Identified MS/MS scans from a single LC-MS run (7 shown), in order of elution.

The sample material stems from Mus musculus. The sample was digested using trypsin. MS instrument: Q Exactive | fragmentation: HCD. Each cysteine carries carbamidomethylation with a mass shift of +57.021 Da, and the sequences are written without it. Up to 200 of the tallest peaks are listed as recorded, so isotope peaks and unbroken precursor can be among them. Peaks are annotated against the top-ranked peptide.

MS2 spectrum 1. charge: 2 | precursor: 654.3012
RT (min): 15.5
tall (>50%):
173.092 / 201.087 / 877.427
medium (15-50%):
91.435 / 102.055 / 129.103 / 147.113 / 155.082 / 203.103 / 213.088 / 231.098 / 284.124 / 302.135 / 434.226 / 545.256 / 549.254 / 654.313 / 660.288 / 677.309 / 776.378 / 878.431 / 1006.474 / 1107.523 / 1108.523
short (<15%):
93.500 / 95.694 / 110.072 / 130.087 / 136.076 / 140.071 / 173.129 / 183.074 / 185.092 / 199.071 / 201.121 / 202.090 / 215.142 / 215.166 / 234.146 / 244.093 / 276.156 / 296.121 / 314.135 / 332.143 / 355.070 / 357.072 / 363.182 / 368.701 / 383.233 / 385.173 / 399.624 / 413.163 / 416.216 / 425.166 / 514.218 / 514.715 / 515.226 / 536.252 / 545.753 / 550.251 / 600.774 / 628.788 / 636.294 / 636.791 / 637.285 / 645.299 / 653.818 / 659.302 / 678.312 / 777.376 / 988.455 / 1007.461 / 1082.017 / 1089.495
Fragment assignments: 147.113 = y_1 +K, 276.156 = y_2 +E, 434.226 = y_4 +GT, 549.254 = y_5 +D, 677.309 = y_6 +Q, 776.378 = y_7 +V, 877.427 = y_8 +T, 1006.474 = y_9 +E, 1107.523 = y_10 +T, 201.087 = b_2 +AE, 302.135 = b_3 +T, 129.103 = y_1-H2O, 130.087 = y_1-NH3, 416.216 = y_4-H2O, 659.302 = y_6-H2O, 660.288 = y_6-NH3, 988.455 = y_9-H2O, 1089.495 = y_10-H2O, 545.256 = y_10-H2O(2+), 183.074 = b_2-H2O, 284.124 = b_3-H2O, 413.163 = b_4-H2O, 514.218 = b_5-H2O, 173.092 = a_2, 645.299 = precursor-H2O(2+), 203.103 = ET-CO internal, 213.088 = ET-H2O internal, 231.098 = ET internal, 244.093 = QD internal, 314.135 = TET-H2O internal, 332.143 = TET internal, 102.055 = imm E, 202.090 = b_2 13C, 545.753 = y_10-H2O(2+) 13C, 678.312 = y_6 13C, 777.376 = y_7 13C, 878.431 = y_8 13C, 1108.523 = y_10 13C
ID: AETETVQDGTEK
Match confidence: 99%
Chemical formula: C52H86N14O25 | Matched intensity: 79% | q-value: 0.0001

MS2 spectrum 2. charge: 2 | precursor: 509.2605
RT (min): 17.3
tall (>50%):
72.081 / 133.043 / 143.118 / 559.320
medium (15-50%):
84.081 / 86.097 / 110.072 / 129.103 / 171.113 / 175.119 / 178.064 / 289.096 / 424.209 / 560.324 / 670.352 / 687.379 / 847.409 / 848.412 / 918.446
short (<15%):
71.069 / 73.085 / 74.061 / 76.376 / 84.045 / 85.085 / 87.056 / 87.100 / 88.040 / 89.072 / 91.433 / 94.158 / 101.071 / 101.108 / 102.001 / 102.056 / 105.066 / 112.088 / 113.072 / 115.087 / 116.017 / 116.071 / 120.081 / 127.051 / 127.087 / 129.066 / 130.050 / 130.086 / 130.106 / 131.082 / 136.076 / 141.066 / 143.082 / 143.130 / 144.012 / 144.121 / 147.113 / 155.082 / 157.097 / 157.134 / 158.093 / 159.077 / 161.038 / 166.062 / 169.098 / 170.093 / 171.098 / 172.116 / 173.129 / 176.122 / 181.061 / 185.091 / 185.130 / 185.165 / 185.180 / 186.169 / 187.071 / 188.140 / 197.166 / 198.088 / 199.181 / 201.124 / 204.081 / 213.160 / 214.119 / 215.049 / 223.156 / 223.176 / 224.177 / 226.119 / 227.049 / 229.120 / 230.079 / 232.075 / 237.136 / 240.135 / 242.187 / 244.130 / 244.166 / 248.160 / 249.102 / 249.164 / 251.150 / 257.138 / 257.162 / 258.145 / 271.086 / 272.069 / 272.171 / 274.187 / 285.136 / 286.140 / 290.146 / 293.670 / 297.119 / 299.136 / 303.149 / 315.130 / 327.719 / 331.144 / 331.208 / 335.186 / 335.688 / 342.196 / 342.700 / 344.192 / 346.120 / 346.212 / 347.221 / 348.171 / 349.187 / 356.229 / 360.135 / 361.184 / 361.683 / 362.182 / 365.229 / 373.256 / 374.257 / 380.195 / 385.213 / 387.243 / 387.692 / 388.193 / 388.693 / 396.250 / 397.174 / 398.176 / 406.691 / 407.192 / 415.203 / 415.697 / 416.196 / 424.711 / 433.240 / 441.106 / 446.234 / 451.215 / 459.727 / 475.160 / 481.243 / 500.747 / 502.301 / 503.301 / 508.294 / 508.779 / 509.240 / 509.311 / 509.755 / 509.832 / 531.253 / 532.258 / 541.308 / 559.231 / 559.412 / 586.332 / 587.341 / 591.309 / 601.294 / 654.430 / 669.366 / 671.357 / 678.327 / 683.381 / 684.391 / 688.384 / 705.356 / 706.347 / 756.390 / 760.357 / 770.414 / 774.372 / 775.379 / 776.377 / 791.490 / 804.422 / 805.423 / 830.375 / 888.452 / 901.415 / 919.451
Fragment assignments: 175.119 = y_1 +R, 274.187 = y_2 +V, 373.256 = y_3 +V, 502.301 = y_4 +E, 559.320 = y_5 +G, 687.379 = y_6 +Q, 344.192 = y_6(2+), 847.409 = y_7 +C, 424.209 = y_7(2+), 918.446 = y_8 +A, 459.727 = y_8(2+), 171.113 = b_2 +VA, 331.144 = b_3 +C, 158.093 = y_1-NH3, 257.162 = y_2-NH3, 356.229 = y_3-NH3, 541.308 = y_5-H2O, 669.366 = y_6-H2O, 670.352 = y_6-NH3, 335.186 = y_6-H2O(2+), 830.375 = y_7-NH3, 415.203 = y_7-H2O(2+), 415.697 = y_7-NH3(2+), 901.415 = y_8-NH3, 451.215 = y_8-NH3(2+), 143.118 = a_2, 303.149 = a_3, 500.747 = precursor-NH3(2+), 159.077 = GE-CO internal, 187.071 = GE internal, 201.124 = EV-CO internal, 204.081 = AC-CO internal, 229.120 = EV internal, 232.075 = AC internal, 286.140 = GEV internal, 289.096 = CQ internal, 297.119 = QGE-H2O internal, 315.130 = QGE internal, 346.120 = CQG internal, 360.135 = ACQ internal, 475.160 = CQGE internal, 72.081 = imm V, 84.045 = imm E-H2O, 101.071 = imm Q, 102.056 = imm E, 112.088 = imm R-NH3, 133.043 = imm C(cam), 73.085 = imm V 13C, 144.121 = a_2 13C, 172.116 = b_2 13C, 176.122 = y_1 13C, 335.688 = y_6-H2O(2+) 13C, 374.257 = y_3 13C, 416.196 = y_7-NH3(2+) 13C, 424.711 = y_7(2+) 13C, 503.301 = y_4 13C, 560.324 = y_5 13C, 671.357 = y_6-NH3 13C, 688.384 = y_6 13C, 848.412 = y_7 13C, 919.451 = y_8 13C
ID: VACQGEVVR
Match confidence: 99%
Chemical formula: C41H72N14O14S | Matched intensity: 58% | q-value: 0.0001

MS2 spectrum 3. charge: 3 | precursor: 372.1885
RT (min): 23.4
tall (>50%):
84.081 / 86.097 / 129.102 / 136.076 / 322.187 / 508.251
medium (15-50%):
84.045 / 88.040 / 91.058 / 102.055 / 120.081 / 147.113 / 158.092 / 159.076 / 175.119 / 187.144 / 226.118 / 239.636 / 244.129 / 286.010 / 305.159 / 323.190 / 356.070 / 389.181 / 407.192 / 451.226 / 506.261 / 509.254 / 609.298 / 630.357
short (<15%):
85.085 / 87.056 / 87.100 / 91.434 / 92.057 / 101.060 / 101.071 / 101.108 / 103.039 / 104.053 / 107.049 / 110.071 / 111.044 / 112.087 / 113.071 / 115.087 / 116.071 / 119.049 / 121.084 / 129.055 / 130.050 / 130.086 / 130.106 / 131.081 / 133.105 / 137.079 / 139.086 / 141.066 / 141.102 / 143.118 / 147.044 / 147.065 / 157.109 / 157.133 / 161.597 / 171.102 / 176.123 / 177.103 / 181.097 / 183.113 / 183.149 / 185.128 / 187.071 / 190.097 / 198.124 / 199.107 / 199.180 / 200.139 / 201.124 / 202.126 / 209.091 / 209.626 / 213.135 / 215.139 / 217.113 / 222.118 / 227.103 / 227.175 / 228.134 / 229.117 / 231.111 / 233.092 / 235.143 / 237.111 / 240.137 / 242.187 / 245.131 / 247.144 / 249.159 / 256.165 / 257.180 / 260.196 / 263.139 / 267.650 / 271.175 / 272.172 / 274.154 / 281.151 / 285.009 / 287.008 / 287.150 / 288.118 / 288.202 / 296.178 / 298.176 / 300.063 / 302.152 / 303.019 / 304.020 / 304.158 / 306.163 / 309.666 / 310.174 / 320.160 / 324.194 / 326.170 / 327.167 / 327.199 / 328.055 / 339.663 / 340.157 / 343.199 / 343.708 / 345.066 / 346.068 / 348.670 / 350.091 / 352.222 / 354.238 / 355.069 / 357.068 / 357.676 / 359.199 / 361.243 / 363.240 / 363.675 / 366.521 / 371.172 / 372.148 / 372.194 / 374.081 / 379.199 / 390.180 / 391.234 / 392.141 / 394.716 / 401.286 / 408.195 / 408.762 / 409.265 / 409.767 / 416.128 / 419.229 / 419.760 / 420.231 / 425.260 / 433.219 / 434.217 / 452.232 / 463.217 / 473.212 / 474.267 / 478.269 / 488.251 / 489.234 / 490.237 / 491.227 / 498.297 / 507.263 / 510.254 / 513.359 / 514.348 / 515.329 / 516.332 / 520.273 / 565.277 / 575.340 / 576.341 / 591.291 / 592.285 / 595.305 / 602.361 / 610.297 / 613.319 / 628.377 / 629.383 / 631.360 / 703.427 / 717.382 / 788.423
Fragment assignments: 175.119 = y_1 +R, 322.187 = y_2 +F, 161.597 = y_2(2+), 451.226 = y_3 +E, 226.118 = y_3(2+), 508.251 = y_4 +G, 609.298 = y_5 +T, 244.129 = b_2 +DK, 407.192 = b_3 +Y, 506.261 = b_4 +V, 304.158 = b_5(2+) +T, 157.109 = y_1-H2O, 158.092 = y_1-NH3, 305.159 = y_2-NH3, 433.219 = y_3-H2O, 217.113 = y_3-H2O(2+), 490.237 = y_4-H2O, 491.227 = y_4-NH3, 591.291 = y_5-H2O, 227.103 = b_2-NH3, 389.181 = b_3-H2O, 488.251 = b_4-H2O, 489.234 = b_4-NH3, 88.040 = a_1, 379.199 = a_3, 478.269 = a_4, 288.118 = TGE internal, 391.234 = KYV internal, 84.045 = imm E-H2O, 84.081 = imm K-NH3, 101.108 = imm K, 102.055 = imm E, 112.087 = imm R-NH3, 120.081 = imm F, 136.076 = imm Y, 85.085 = imm K-NH3 13C, 121.084 = imm F 13C, 137.079 = imm Y 13C, 176.123 = y_1 13C, 245.131 = b_2 13C, 306.163 = y_2-NH3 13C, 323.190 = y_2 13C, 324.194 = y_2 13C2, 408.195 = b_3 13C, 452.232 = y_3 13C, 507.263 = b_4 13C, 509.254 = y_4 13C, 510.254 = y_4 13C2, 610.297 = y_5 13C
ID: DKYVTGEFR
Match confidence: 99%
Chemical formula: C50H75N13O16 | Matched intensity: 45% | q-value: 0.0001

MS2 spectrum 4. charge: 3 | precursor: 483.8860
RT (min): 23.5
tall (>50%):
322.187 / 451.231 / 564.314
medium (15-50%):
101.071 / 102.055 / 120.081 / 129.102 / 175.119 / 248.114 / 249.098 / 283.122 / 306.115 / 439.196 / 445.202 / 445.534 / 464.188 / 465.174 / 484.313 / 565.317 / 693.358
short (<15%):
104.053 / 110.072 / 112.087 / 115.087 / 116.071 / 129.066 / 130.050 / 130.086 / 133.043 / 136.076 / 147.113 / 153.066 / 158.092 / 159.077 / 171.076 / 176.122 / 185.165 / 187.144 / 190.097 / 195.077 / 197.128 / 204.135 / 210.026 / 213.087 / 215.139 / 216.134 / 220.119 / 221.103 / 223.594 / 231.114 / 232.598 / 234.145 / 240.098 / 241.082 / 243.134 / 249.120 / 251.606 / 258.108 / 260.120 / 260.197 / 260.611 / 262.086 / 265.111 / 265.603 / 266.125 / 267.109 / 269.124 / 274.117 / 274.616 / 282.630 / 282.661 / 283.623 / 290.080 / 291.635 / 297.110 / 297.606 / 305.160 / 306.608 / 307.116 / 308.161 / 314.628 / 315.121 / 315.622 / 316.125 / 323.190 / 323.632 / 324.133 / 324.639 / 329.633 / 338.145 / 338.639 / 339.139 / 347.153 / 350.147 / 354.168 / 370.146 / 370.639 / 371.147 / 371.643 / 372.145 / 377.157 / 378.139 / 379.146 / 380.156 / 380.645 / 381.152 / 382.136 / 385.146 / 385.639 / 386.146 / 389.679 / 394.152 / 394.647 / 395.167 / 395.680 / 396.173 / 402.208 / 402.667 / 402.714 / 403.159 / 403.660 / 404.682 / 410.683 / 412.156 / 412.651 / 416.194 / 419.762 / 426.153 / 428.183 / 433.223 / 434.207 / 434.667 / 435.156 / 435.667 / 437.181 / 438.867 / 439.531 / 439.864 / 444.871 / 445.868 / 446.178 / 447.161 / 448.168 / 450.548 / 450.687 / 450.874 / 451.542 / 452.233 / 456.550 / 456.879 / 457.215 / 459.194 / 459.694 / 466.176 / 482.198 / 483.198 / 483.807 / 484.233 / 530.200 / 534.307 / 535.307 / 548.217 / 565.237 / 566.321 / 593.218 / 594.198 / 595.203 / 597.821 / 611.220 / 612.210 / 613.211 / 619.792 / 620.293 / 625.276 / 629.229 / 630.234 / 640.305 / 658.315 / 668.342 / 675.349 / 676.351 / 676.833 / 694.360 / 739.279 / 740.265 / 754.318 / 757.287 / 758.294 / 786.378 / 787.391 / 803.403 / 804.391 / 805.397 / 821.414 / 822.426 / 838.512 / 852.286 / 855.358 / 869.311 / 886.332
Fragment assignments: 175.119 = y_1 +R, 322.187 = y_2 +F, 451.231 = y_3 +E, 564.314 = y_4 +L, 282.661 = y_4(2+), 693.358 = y_5 +E, 821.414 = y_6 +Q, 266.125 = b_2 +QH, 395.167 = b_3 +E, 482.198 = b_4 +S, 629.229 = b_5 +M(ox), 315.121 = b_5(2+), 757.287 = b_6 +Q, 886.332 = b_7 +E, 158.092 = y_1-NH3, 305.160 = y_2-NH3, 433.223 = y_3-H2O, 434.207 = y_3-NH3, 675.349 = y_5-H2O, 803.403 = y_6-H2O, 804.391 = y_6-NH3, 402.208 = y_6-H2O(2+), 248.114 = b_2-H2O, 249.098 = b_2-NH3, 377.157 = b_3-H2O, 378.139 = b_3-NH3, 464.188 = b_4-H2O, 465.174 = b_4-NH3, 232.598 = b_4-H2O(2+), 565.237 = b_5-CH4SO, 611.220 = b_5-H2O, 612.210 = b_5-NH3, 306.115 = b_5-H2O(2+), 306.608 = b_5-NH3(2+), 739.279 = b_6-H2O, 740.265 = b_6-NH3, 370.146 = b_6-H2O(2+), 370.639 = b_6-NH3(2+), 869.311 = b_7-NH3, 434.667 = b_7-H2O(2+), 435.156 = b_7-NH3(2+), 101.071 = a_1, 215.139 = EL-CO internal, 240.098 = QE-H2O internal, 243.134 = EL internal, 258.108 = QE internal, 267.109 = HE internal, 102.055 = imm E, 104.053 = imm M, 110.072 = imm H, 112.087 = imm R-NH3, 120.081 = imm F, 176.122 = y_1 13C, 249.120 = b_2-H2O 13C, 315.622 = b_5(2+) 13C, 316.125 = b_5(2+) 13C2, 323.190 = y_2 13C, 379.146 = b_3-NH3 13C, 396.173 = b_3 13C, 452.233 = y_3 13C, 466.176 = b_4-NH3 13C, 483.198 = b_4 13C, 565.317 = y_4 13C, 566.321 = y_4 13C2, 613.211 = b_5-NH3 13C, 630.234 = b_5 13C, 676.351 = y_5-H2O 13C, 694.360 = y_5 13C, 758.294 = b_6 13C, 805.397 = y_6-NH3 13C
ID: QHESM(ox)QELEFR
Match confidence: 99%
Chemical formula: C60H92N18O22S | Matched intensity: 56% | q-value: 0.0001

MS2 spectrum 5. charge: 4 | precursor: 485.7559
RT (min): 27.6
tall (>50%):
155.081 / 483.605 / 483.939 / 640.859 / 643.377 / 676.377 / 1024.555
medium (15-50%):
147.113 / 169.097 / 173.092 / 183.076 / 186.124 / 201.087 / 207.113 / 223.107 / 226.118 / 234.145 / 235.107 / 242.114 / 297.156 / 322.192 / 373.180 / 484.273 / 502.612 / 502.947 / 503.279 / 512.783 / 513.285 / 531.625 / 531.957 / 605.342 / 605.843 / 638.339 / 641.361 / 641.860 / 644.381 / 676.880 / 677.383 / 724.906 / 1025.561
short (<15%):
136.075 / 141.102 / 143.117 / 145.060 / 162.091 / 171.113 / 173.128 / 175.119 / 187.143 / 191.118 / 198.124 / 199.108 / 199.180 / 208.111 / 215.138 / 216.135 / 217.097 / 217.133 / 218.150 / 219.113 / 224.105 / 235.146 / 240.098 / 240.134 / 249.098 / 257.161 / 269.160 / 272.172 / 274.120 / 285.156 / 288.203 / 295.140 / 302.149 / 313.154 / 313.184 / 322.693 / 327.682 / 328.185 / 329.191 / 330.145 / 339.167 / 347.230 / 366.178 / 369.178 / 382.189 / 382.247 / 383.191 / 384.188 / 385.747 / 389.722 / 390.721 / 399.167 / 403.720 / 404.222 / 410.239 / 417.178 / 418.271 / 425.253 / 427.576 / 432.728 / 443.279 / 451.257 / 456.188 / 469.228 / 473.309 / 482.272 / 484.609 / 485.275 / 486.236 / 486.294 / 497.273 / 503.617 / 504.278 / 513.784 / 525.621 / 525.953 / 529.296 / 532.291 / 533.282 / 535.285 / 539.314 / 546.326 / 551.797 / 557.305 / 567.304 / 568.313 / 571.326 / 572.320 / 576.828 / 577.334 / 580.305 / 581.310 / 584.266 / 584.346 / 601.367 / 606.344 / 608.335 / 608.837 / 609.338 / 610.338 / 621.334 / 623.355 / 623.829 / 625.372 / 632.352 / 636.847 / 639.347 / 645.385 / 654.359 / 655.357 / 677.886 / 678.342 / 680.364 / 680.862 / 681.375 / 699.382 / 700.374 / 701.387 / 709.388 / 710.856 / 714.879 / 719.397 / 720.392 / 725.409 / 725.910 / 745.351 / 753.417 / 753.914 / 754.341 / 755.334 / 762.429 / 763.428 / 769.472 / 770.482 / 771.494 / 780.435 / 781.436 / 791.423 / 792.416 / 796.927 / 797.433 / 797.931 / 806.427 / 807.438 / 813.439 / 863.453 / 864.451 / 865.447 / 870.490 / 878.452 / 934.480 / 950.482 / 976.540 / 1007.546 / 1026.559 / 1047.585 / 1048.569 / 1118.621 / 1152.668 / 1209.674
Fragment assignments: 147.113 = y_1 +K, 234.145 = y_2 +S, 347.230 = y_3 +L, 418.271 = y_4 +A, 546.326 = y_5 +Q, 643.377 = y_6 +P, 322.192 = y_6(2+), 780.435 = y_7 +H, 1024.555 = y_9 +PF, 512.783 = y_9(2+), 576.828 = y_10(2+) +K, 1209.674 = y_11 +G, 605.342 = y_11(2+), 640.859 = y_12(2+) +A, 427.576 = y_12(3+), 676.377 = y_13(2+) +A, 451.257 = y_13(3+), 724.906 = y_14(2+) +P, 483.605 = y_14(3+), 753.417 = y_15(2+) +G, 502.612 = y_15(3+), 796.927 = y_16(2+) +S, 531.625 = y_16(3+), 201.087 = b_2 +EA, 216.135 = y_2-H2O, 529.296 = y_5-NH3, 625.372 = y_6-H2O, 313.184 = y_6-H2O(2+), 762.429 = y_7-H2O, 632.352 = y_12-NH3(2+), 183.076 = b_2-H2O, 330.145 = b_3-H2O, 417.178 = b_4-H2O, 173.092 = a_2, 141.102 = PA-CO internal, 145.060 = SG internal, 155.081 = GP internal, 169.097 = PA internal, 186.124 = GK internal, 191.118 = AF-CO internal, 198.124 = PQ-CO internal, 207.113 = FS-CO internal, 217.097 = FS-H2O internal, 219.113 = AF internal, 226.118 = PQ internal, 235.107 = FS internal, 240.134 = PAA internal, 242.114 = SGP internal, 257.161 = AGK internal, 297.156 = PQA internal, 382.189 = PFH internal, 410.239 = PQAL internal, 425.253 = PAAGK internal, 497.273 = PQALS internal, 235.146 = y_2 13C, 322.693 = y_6(2+) 13C, 383.191 = PFH internal 13C, 483.939 = y_14(3+) 13C, 484.273 = y_14(3+) 13C2, 484.609 = y_14(3+) 13C3, 502.947 = y_15(3+) 13C, 503.279 = y_15(3+) 13C2, 503.617 = y_15(3+) 13C3, 513.285 = y_9(2+) 13C, 513.784 = y_9(2+) 13C2, 531.957 = y_16(3+) 13C, 532.291 = y_16(3+) 13C2, 577.334 = y_10(2+) 13C, 605.843 = y_11(2+) 13C, 606.344 = y_11(2+) 13C2, 641.361 = y_12(2+) 13C, 641.860 = y_12(2+) 13C2, 644.381 = y_6 13C, 645.385 = y_6 13C2, 676.880 = y_13(2+) 13C, 677.383 = y_13(2+) 13C2, 677.886 = y_13(2+) 13C3, 725.409 = y_14(2+) 13C, 725.910 = y_14(2+) 13C2, 753.914 = y_15(2+) 13C, 781.436 = y_7 13C, 797.433 = y_16(2+) 13C, 797.931 = y_16(2+) 13C2, 1025.561 = y_9 13C, 1026.559 = y_9 13C2
ID: EAFSGPAAGKPFHPQALSK
Match confidence: 99%
Chemical formula: C89H134N24O25 | Matched intensity: 71% | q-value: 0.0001

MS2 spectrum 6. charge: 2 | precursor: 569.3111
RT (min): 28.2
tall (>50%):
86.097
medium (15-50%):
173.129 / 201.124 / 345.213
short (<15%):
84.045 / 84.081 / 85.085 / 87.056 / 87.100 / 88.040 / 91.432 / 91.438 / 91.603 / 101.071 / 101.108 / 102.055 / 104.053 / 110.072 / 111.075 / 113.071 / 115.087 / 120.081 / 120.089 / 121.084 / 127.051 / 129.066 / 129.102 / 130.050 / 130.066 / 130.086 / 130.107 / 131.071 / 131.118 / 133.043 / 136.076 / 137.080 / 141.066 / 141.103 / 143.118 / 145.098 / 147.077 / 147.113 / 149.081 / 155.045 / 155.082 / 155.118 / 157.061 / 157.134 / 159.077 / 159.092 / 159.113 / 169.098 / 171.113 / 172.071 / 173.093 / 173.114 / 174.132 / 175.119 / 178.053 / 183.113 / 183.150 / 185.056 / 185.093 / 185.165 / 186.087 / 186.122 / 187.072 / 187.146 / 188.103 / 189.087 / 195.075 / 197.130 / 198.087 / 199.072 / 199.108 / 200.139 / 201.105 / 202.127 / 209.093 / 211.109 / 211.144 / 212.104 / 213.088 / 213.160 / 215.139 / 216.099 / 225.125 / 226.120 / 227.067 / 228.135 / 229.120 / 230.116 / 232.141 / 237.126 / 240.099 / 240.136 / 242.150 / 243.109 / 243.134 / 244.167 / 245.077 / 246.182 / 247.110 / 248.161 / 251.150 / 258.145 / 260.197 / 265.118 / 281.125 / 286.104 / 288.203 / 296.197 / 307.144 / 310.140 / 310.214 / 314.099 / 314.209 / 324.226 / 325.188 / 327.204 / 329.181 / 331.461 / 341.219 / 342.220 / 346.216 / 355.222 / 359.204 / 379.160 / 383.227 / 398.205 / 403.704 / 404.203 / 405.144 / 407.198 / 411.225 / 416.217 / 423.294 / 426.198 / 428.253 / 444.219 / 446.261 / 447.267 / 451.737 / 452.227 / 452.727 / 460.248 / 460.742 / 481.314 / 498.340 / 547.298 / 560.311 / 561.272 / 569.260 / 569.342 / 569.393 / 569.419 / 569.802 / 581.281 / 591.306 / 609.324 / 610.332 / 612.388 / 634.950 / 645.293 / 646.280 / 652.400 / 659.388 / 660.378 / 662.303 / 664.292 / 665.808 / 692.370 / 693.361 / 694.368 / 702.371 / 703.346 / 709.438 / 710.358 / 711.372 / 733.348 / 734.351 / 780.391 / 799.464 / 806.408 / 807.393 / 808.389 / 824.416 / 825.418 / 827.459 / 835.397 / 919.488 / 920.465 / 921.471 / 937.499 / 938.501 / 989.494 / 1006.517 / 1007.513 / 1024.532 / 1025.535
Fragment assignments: 147.113 = y_1 +K, 248.161 = y_2 +T, 345.213 = y_3 +P, 446.261 = y_4 +T, 609.324 = y_5 +Y, 824.416 = y_7 +NT, 937.499 = y_8 +L, 1024.532 = y_9 +S, 201.124 = b_2 +IS, 314.209 = b_3 +L, 428.253 = b_4 +N, 129.102 = y_1-H2O, 130.086 = y_1-NH3, 327.204 = y_3-H2O, 806.408 = y_7-H2O, 807.393 = y_7-NH3, 403.704 = y_7-H2O(2+), 919.488 = y_8-H2O, 920.465 = y_8-NH3, 460.248 = y_8-H2O(2+), 460.742 = y_8-NH3(2+), 1006.517 = y_9-H2O, 1007.513 = y_9-NH3, 183.113 = b_2-H2O, 296.197 = b_3-H2O, 411.225 = b_4-NH3, 173.129 = a_2, 560.311 = precursor-H2O(2+), 171.113 = TP-CO internal, 188.103 = NT-CO internal, 198.087 = NT-H2O internal, 199.108 = TP internal, 200.139 = LN-CO internal, 216.099 = NT internal, 228.135 = LN internal, 247.110 = TY-H2O internal, 265.118 = TY internal, 329.181 = LNT internal, 379.160 = NTY internal, 416.217 = SLNT internal, 84.081 = imm K-NH3, 86.097 = imm L/I, 87.056 = imm N, 101.108 = imm K, 136.076 = imm Y, 85.085 = imm K-NH3 13C, 87.100 = imm L/I 13C, 137.080 = imm Y 13C, 174.132 = a_2 13C, 202.127 = b_2 13C, 346.216 = y_3 13C, 404.203 = y_7-H2O(2+) 13C, 447.267 = y_4 13C, 610.332 = y_5 13C, 808.389 = y_7-NH3 13C, 825.418 = y_7 13C, 921.471 = y_8-NH3 13C, 938.501 = y_8 13C, 1025.535 = y_9 13C
ID: ISLNTYTPTK
Match confidence: 99%
Chemical formula: C51H84N12O17 | Matched intensity: 61% | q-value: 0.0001

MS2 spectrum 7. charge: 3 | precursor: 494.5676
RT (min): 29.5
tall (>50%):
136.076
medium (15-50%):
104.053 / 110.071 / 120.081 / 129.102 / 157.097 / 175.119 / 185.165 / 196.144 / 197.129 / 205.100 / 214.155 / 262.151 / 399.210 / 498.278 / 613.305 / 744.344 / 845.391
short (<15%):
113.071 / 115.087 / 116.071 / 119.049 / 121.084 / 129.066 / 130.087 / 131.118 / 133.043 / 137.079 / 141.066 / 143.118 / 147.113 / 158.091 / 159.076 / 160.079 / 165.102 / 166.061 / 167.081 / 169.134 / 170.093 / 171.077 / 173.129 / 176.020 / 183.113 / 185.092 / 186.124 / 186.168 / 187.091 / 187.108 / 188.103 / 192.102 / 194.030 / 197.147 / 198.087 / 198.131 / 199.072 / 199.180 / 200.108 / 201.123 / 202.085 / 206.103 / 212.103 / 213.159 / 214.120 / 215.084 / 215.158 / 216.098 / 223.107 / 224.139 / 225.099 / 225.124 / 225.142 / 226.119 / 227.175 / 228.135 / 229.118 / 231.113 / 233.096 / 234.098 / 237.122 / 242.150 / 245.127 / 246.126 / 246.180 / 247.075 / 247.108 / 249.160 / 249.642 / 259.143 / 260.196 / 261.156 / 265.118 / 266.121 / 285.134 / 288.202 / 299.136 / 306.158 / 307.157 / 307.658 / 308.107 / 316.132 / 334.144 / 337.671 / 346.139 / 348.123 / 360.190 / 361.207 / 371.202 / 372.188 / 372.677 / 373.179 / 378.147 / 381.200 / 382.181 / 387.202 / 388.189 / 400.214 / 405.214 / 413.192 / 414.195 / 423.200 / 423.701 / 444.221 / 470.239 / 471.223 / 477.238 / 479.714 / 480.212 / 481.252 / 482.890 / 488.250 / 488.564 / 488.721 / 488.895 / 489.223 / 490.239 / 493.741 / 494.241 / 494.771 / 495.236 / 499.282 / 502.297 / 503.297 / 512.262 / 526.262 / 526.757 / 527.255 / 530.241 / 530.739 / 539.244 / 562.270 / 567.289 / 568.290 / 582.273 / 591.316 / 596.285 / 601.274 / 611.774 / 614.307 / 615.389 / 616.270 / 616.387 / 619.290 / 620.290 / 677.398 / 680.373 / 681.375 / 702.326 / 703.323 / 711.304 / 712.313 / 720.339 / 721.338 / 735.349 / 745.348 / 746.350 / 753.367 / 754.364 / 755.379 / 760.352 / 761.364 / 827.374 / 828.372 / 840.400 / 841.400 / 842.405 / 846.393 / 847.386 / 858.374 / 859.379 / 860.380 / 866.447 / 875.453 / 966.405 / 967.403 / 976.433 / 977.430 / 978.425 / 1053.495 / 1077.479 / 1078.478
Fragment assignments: 175.119 = y_1 +R, 262.151 = y_2 +S, 399.210 = y_3 +H, 200.108 = y_3(2+), 498.278 = y_4 +V, 249.642 = y_4(2+), 613.305 = y_5 +D, 307.157 = y_5(2+), 744.344 = y_6 +M, 372.677 = y_6(2+), 845.391 = y_7 +T, 423.200 = y_7(2+), 976.433 = y_8 +M, 488.721 = y_8(2+), 1077.479 = y_9 +T, 539.244 = y_9(2+), 242.150 = b_2 +QL, 405.214 = b_3 +Y, 158.091 = y_1-NH3, 245.127 = y_2-NH3, 381.200 = y_3-H2O, 382.181 = y_3-NH3, 481.252 = y_4-NH3, 596.285 = y_5-NH3, 479.714 = y_8-H2O(2+), 530.241 = y_9-H2O(2+), 611.774 = y_10-H2O(2+), 224.139 = b_2-H2O, 225.124 = b_2-NH3, 387.202 = b_3-H2O, 388.189 = b_3-NH3, 488.250 = b_4-H2O, 619.290 = b_5-H2O, 720.339 = b_6-H2O, 966.405 = b_8-H2O, 214.155 = a_2, 488.564 = precursor-H2O(3+), 205.100 = TM-CO internal, 215.084 = TM-H2O internal, 225.099 = HS internal, 233.096 = TM internal, 237.122 = YT-CO internal, 247.075 = MD internal, 247.108 = YT-H2O internal, 265.118 = YT internal, 316.132 = TMT-H2O internal, 334.144 = TMT internal, 348.123 = TMD internal, 104.053 = imm M, 110.071 = imm H, 136.076 = imm Y, 137.079 = imm Y 13C, 206.103 = TM-CO internal 13C, 215.158 = a_2 13C, 225.142 = b_2-H2O 13C, 234.098 = TM internal 13C, 266.121 = YT internal 13C, 307.658 = y_5(2+) 13C, 373.179 = y_6(2+) 13C, 400.214 = y_3 13C, 423.701 = y_7(2+) 13C, 480.212 = y_8-H2O(2+) 13C, 488.895 = precursor-H2O(3+) 13C, 489.223 = y_8(2+) 13C, 499.282 = y_4 13C, 530.739 = y_9-H2O(2+) 13C, 614.307 = y_5 13C, 620.290 = b_5-H2O 13C, 721.338 = b_6-H2O 13C, 745.348 = y_6 13C, 746.350 = y_6 13C2, 846.393 = y_7 13C, 967.403 = b_8-H2O 13C, 977.430 = y_8 13C, 978.425 = y_8 13C2, 1078.478 = y_9 13C
ID: QLYTMTMDVHSR
Match confidence: 99%
Chemical formula: C62H100N18O20S2 | Matched intensity: 57% | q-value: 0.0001